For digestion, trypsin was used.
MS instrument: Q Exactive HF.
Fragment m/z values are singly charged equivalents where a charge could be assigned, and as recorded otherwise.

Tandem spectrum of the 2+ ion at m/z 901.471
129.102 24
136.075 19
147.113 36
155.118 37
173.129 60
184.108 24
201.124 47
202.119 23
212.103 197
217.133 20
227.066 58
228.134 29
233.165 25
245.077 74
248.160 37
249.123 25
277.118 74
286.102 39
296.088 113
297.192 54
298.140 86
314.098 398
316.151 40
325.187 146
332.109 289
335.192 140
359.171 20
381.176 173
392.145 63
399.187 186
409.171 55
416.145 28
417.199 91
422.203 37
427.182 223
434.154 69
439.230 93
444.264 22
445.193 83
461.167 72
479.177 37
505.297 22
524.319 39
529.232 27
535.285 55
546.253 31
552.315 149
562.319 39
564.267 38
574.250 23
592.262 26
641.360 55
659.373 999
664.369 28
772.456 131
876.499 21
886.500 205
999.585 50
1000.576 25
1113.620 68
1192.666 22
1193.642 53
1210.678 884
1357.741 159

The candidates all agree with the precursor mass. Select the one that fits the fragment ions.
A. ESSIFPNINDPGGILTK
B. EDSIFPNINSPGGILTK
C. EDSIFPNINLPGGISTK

C, peptide EDSIFPNINLPGGISTK. For the b and y ions, the match counts are 4 for A, 12 for B and 16 for C.

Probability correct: 99%
Ion assignments:
* 147.113 = y1
* 248.160 = y2
* 335.192 = y3
* 505.297 = y5
* 562.319 = y6
* 659.373 = y7
* 772.456 = y8
* 886.500 = y9
* 999.585 = y10
* 1113.620 = y11
* 1210.678 = y12
* 1357.741 = y13
* 245.077 = b2
* 332.109 = b3
* 445.193 = b4
* 592.262 = b5
* 129.102 = y1-H2O
* 641.360 = y7-H2O
* 1192.666 = y12-H2O
* 1193.642 = y12-NH3
* 227.066 = b2-H2O
* 314.098 = b3-H2O
* 427.182 = b4-H2O
* 574.250 = b5-H2O
* 417.199 = a4
* 564.267 = a5
* 173.129 = internal SI-CO
* 184.108 = internal PN-CO
* 201.124 = internal SI
* 212.103 = internal PN
* 228.134 = internal NI
* 298.140 = internal DSI-H2O
* 316.151 = internal DSI
* 325.187 = internal PNI
* 359.171 = internal FPN
* 439.230 = internal PNIN
* 552.315 = internal PNINL